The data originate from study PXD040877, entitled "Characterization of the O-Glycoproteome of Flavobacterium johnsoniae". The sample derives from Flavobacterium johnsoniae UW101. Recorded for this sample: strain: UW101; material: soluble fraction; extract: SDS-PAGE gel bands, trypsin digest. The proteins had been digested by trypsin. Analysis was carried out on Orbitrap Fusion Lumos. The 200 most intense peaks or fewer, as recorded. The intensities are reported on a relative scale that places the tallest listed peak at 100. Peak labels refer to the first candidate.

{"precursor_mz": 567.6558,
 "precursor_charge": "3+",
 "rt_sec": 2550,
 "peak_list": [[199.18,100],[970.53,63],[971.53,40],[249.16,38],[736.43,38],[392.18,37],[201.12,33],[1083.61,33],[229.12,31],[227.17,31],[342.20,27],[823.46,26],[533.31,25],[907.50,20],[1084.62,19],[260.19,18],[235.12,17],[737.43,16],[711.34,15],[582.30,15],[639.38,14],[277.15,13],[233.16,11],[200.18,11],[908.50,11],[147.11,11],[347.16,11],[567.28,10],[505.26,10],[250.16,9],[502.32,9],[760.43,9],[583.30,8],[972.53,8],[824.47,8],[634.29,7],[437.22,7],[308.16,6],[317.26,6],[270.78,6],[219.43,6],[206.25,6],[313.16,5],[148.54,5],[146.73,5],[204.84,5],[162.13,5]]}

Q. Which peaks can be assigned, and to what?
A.
147.11 → y1
260.19 → y2
502.32 → y4
639.38 → y5
736.43 → y6
823.46 → y7
970.53 → y8
1083.61 → y9
227.17 → b2
342.20 → b3
533.31 → y9-18^2+
199.18 → a2
201.12 → int(LD-28)
229.12 → int(LD)
235.12 → int(PH)
249.16 → int(LY-28)
277.15 → int(LY)
392.18 → int(DLY)
505.26 → int(LDLY)
200.18 → a2 M+1
250.16 → int(LY-28) M+1
737.43 → y6 M+1
824.47 → y7 M+1
971.53 → y8 M+1
972.53 → y8 M+2
1084.62 → y9 M+1

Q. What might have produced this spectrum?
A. LLDLYIFSPHIEIK
Probability correct: 0.99

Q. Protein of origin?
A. Candidate beta glycuronase Glycoside hydrolase family 28 (Fjoh_4228, A5FC28), residues 224 to 237.

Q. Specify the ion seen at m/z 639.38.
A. The peak at m/z 639.38 comes from y5, that is, the last 5 residues (HIEIK), charge 1+.

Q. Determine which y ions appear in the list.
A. y1, y2, y4, y5, y6, y7, y8 and y9.